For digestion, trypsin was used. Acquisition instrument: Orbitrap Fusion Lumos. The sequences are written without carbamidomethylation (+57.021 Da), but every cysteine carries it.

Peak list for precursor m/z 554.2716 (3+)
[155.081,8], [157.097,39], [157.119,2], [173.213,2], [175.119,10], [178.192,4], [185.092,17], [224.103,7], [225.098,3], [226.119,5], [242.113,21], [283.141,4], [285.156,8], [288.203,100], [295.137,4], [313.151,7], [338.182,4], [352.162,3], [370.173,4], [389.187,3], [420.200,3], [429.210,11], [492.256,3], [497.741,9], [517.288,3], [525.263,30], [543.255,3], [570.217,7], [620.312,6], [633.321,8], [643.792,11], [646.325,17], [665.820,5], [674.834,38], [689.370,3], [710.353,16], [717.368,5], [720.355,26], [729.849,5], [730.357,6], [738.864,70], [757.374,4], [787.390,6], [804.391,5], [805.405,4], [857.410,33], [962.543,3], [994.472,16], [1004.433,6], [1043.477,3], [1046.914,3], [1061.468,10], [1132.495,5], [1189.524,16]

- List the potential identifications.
  SPGAGPSLHHSTEDLR (99%)

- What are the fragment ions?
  {"y2": 288.203, "y14++": 738.864, "a2": 157.097, "y12++": 674.834, "y7": 857.410, "y15+++": 525.263, "y6": 720.355, "b3": 242.113, "y11++": 646.325, "b2": 185.092, "y13++": 710.353, "y8": 994.472, "y7++": 429.210, "y1": 175.119, "y8++": 497.741, "y5": 633.321, "PG internal": 155.081, "a4": 285.156, "b4": 313.151, "b3-H2O": 224.103, "y14-NH3++": 730.357, "y15++": 787.390, "PGA internal": 226.119, "SLH internal": 338.182, "PGAG internal": 283.141, "b5": 370.173, "b4-H2O": 295.137, "b5-H2O": 352.162, "y7-H2O++": 420.200, "HS internal": 225.098}